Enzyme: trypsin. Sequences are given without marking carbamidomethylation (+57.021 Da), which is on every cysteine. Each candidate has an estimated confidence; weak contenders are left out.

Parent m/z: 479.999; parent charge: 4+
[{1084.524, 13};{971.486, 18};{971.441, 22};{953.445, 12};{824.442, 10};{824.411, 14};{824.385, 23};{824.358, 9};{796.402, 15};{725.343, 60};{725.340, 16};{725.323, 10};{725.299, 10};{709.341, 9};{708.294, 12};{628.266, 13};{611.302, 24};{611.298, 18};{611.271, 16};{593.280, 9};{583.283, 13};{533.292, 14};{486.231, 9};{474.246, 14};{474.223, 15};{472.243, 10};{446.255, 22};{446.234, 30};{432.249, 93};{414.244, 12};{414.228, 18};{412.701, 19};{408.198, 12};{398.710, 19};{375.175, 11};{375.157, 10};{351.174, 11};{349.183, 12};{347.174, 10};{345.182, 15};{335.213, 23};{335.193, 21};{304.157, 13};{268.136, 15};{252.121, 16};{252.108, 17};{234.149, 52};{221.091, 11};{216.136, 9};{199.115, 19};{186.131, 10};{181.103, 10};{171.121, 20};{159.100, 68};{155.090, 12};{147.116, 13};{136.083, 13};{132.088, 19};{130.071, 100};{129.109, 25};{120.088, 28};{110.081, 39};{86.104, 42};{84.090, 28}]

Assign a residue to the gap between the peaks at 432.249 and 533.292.
With a residue mass of 101.048, threonine (T) matches the gap of 101.043.

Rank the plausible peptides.
- PGYGVHNVFINWTPTSK (99%)

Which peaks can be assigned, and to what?
432.249,y4
159.100,y3-H2O++
234.149,y2
335.193,y3
412.701,b8++
414.228,y4-H2O
971.486,b9
611.298,b6
725.340,b7
824.411,b8
533.292,y5
474.246,b5
1084.524,b10
147.116,y1
408.198,y7-H2O++
708.294,b7-NH3
953.445,b9-H2O
351.174,y6-H2O++
347.174,a4
375.157,b4
593.280,b6-H2O
216.136,y2-H2O
486.231,b9++

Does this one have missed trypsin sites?
Zero.

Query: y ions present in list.
y1, y2, y3, y4 and y5.

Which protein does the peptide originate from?
TonB-dependent receptor (BB406_00365, A0AAE5P1Q0, Helicobacter pylori), residues 802 to 818 (not unique: other genes encoding it, 16).

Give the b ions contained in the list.
b4, b5, b6, b7, b8, b9 and b10.